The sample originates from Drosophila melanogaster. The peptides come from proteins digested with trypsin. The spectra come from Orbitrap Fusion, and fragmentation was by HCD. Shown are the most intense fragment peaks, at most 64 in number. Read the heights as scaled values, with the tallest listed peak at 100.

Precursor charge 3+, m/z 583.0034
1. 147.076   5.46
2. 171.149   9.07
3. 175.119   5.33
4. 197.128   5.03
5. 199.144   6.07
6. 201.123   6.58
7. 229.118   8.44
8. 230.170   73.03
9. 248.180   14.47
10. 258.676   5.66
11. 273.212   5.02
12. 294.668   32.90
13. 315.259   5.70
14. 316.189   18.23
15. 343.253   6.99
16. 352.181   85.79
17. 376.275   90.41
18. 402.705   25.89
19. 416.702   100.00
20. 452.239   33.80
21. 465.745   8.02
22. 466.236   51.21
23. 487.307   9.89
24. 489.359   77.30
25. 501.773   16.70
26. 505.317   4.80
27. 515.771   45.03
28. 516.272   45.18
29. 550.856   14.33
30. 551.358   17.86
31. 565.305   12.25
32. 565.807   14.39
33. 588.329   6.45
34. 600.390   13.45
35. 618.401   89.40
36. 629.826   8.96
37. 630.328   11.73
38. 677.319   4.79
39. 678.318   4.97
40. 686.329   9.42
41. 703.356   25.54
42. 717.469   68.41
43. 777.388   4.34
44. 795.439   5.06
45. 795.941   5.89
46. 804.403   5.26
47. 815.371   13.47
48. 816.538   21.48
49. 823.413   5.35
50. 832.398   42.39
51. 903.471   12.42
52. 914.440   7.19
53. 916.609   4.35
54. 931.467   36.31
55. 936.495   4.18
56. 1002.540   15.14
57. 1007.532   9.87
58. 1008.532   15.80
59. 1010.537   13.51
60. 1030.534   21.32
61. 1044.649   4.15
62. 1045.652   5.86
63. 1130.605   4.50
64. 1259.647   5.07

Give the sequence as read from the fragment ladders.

The precursor's neutral mass is 1745.988 Da, given m/z 583.0034 and charge 3+.

For the y series, read from the C-terminus and start from water plus a proton (19.018):
y1 376.275: +357.257 = K(+229.16)
y2 489.359: +113.084 = L/I
y3 618.401: +129.042 = E
y4 717.469: +99.068 = V
y5 816.538: +99.069 = V
y7 1044.649: +228.111 = a gap that fits D + L/I, or E + V, or M + P (order open)
From: last y ion; to: whole peptide (MH+); difference: 702.35 = unidentified residues

b series, read from the N-terminus, beginning at a proton (1.007):
b ion 588.329: +587.322 = unidentified residues
b ion 703.356: +115.027 = D
b ion 832.398: +129.042 = E
b ion 931.467: +99.069 = V
b ion 1030.534: +99.067 = V

Together the steps give (587.322 Da)DEVVVELK(tmt), with each open stretch written as its mass. Each L may be isoleucine.

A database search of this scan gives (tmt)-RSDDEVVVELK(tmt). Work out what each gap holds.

587.322 Da is (tmt)-RSD, whose residues add up to 587.323.
Calculated mass 1745.993 Da; observed 1745.988 Da.

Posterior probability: 0.99
Assigned peaks: 171.149 (internal-VV-CO), 199.144 (internal-VV), 201.123 (internal-EV-CO), 229.118 (internal-EV), 230.170 (tag ion), 294.668 (b3++), 352.181 (b4++), 376.275 (y1), 416.702 (b5++), 466.236 (b6++), 489.359 (y2), 515.771 (b7++), 516.272 (b7++ 13C), 565.305 (b8++), 565.807 (b8++ 13C), 588.329 (b3), 600.390 (y3-H2O), 618.401 (y3), 629.826 (b9++), 630.328 (b9++ 13C), 686.329 (b4-NH3), 703.356 (b4), 717.469 (y4), 804.403 (a5), 815.371 (b5-NH3), 816.538 (y5), 832.398 (b5), 903.471 (a6), 914.440 (b6-NH3), 931.467 (b6), 1002.540 (a7), 1030.534 (b7), 1044.649 (y7)